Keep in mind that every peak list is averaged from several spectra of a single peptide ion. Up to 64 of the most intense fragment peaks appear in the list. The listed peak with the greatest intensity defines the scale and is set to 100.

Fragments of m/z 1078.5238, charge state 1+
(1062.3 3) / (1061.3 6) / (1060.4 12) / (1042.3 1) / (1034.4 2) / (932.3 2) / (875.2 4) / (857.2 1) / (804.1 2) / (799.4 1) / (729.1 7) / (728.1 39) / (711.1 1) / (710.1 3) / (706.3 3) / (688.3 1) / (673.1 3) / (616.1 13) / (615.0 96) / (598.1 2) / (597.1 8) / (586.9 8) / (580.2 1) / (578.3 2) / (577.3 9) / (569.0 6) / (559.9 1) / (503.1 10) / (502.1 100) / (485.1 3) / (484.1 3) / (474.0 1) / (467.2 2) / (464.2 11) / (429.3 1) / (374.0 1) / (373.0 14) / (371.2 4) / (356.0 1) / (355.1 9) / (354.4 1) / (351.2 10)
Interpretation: C(pyrocam)TQELLFGK (prob. 0.99)
Modifications: cyclised carbamidomethylation on C1 | Theoretical neutral mass: 1077.5165 Da | Explained intensity: 83% | Cleavages seen: 4 of 8 | Source protein: Aspartate aminotransferase (aspC, P00509)
Marked peaks: {"351.2": "y3", "373.0": "b3", "374.0": "b3 iso1", "464.2": "y4", "484.1": "b4-H2O", "502.1": "b4", "503.1": "b4 iso1", "577.3": "y5", "578.3": "y5 iso1", "597.1": "b5-H2O", "615.0": "b5", "616.1": "b5 iso1", "706.3": "y6", "728.1": "b6", "729.1": "b6 iso1", "1060.4": "prec-H2O"}

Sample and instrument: Sample from Escherichia coli. The fragmentation method was CID. Expect fragment mass errors of up to 0.5 m/z.